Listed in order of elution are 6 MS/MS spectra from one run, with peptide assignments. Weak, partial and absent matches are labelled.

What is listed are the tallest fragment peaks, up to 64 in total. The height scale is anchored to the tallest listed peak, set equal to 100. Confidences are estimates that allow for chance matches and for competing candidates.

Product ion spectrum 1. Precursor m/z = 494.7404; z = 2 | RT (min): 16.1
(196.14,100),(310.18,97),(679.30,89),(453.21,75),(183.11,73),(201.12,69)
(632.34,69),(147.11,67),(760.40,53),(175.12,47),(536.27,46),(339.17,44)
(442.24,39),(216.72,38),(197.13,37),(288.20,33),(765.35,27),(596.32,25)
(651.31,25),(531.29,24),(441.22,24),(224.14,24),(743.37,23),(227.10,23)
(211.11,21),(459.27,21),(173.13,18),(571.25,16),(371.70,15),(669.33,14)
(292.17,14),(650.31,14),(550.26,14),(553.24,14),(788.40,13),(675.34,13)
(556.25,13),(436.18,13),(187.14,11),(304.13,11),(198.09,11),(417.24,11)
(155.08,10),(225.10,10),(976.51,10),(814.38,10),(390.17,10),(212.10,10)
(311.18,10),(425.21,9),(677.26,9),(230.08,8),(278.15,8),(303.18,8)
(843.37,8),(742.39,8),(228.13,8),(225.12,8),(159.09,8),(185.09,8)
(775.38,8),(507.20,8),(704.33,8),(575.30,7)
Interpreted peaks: 147.11: y1 | 224.14: b2-H2O | 225.12: b2-NH3 | 292.17: y2-H2O | 310.18: y2 | 339.17: b3 | 390.17: PEY internal | 425.21: a4 | 436.18: b4-NH3 | 453.21: b4 | 536.27: y4 | 550.26: b5 | 650.31: y5 | 651.31: a6 | 679.30: b6
Ranking:
1. QID(-18.01)NPEYK [0.70]
2. another sequence or form [0.30]

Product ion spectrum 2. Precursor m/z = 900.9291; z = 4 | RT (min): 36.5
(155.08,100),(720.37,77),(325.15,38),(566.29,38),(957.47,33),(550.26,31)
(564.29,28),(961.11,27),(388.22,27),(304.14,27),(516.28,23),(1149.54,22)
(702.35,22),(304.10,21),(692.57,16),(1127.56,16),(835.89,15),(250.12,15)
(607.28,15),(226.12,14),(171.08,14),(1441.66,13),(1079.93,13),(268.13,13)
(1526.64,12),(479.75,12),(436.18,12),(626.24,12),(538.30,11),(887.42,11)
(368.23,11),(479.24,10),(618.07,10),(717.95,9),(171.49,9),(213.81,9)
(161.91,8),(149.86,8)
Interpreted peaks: 155.08: b2 | 171.08: P(+15.99)G internal | 226.12: PQ internal | 250.12: b3-H2O | 268.13: b3 | 325.15: b4 | 388.22: y4 | 479.24: y10^2 | 479.75: y10^2 isotope | 516.28: y6 | 550.26: b6 | 564.29: y12^2 | 566.29: P(+15.99)GPQGL internal | 607.28: b7 | 702.35: b8-H2O | 720.37: b8 | 835.89: y18^2 | 957.47: y10 | 961.11: y31^3
Ranking:
1. GPP(+15.99)GPQGLP(+15.99)GLAGTAGEP(+15.99)GRDGNP(+15.99)GSDGLP(+15.99)GRDGAP(+15.99)GAK [0.35]
2. another sequence or form [0.65]

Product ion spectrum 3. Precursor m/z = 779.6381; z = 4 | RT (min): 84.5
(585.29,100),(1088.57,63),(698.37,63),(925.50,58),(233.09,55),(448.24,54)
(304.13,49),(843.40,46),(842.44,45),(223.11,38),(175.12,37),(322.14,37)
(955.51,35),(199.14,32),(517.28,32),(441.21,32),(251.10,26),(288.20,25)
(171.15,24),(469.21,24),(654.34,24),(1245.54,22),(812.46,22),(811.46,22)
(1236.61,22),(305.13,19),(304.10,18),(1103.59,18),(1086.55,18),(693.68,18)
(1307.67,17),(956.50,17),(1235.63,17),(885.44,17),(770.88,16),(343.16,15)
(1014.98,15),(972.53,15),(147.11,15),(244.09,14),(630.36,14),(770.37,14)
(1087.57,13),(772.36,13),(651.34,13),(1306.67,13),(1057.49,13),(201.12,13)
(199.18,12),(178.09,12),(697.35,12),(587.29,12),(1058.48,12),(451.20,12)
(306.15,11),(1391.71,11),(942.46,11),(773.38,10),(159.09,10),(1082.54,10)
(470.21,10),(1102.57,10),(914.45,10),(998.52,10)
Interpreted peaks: 147.11: y1 | 585.29: b10-H2O^2 | 651.34: y5 | 842.44: b7 | 885.44: y7 | 955.51: b8 | 998.52: y8 | 1014.98: y18^2 | 1086.55: b9
Ranking:
1. VREITENLMTTGDLDQDGKISFDEFIK as its M+1 isotope [0.90]
Molecular formula: C135H216N34O48S; Protein match: Lymphocyte cytosolic protein 1 (LCP1, A0A3Q1LSN0)

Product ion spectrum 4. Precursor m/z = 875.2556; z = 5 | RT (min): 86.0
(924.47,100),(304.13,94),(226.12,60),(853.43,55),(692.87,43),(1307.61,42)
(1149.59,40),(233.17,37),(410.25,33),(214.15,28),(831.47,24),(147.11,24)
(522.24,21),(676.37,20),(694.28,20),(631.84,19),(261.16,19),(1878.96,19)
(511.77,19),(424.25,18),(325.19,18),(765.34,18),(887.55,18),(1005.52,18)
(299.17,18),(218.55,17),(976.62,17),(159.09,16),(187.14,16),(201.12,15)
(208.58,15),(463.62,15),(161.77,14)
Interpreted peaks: 147.11: y1 | 159.09: imm(W) | 299.17: LNA internal | 410.25: b4 | 522.24: y5 | 631.84: b11^2 | 694.28: y7 | 853.43: b7 | 924.47: b8 | 1149.59: b10 | 1878.96: y35-H2O^2
Ranking:
1. RGPVWQEAPQLPVDPHRDTILNAIEQHPVVVIAGDTGC(+57.02)GK as its M+2 isotope [0.60]
2. another sequence or form [0.40]

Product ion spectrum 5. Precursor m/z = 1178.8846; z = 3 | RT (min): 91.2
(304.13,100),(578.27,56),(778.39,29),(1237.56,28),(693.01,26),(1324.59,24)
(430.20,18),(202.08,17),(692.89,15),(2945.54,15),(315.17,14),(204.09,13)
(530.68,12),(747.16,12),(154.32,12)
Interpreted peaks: 202.08: b2 | 315.17: b3 | 430.20: b4 | 578.27: y5 | 778.39: y7 | 1237.56: y11 | 1324.59: y12
Ranking:
1. SNLDPSNVDSLFYAAQSSQALSGC(+57.02)EISISNETK as its M+2 isotope [0.55]
2. another sequence or form [0.45]

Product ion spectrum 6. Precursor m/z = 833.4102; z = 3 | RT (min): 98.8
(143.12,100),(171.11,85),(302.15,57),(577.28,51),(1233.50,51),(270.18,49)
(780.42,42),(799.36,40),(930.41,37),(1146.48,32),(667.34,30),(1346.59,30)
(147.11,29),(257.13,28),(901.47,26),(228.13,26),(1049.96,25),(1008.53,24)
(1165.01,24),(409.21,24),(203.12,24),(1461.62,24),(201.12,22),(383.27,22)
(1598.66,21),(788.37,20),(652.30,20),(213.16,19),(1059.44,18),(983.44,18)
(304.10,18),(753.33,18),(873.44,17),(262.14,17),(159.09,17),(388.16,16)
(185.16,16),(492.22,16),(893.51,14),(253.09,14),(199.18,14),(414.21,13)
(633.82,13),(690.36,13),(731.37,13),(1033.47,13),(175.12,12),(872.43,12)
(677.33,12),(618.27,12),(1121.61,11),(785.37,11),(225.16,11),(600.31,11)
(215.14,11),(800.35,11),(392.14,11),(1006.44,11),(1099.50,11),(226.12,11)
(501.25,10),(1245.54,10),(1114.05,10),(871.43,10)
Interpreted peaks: 159.09: imm(W) | 175.12: y1 | 228.13: b2 | 414.21: b3 | 667.34: y5 | 780.42: y6 | 893.51: y7 | 1008.53: y8 | 1121.61: y9 | 1245.54: b10
Ranking:
1. INWAMEDKQEMIDIIETVYR as its M+1 isotope [0.90]
Molecular formula: C110H173N27O35S2; Protein match: Thioredoxin-like protein 4A (TXNL4A, A0A3Q1MN55)

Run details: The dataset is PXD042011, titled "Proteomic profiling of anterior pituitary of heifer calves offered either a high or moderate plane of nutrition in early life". Source organism: Bos taurus. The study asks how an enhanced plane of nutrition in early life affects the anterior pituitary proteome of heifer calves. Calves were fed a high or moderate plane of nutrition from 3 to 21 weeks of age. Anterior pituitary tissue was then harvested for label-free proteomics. Experimental condition: material: anterior pituitary; time: 21 weeks of age. The proteins had been digested by trypsin. Instrument: Q Exactive HF, HCD.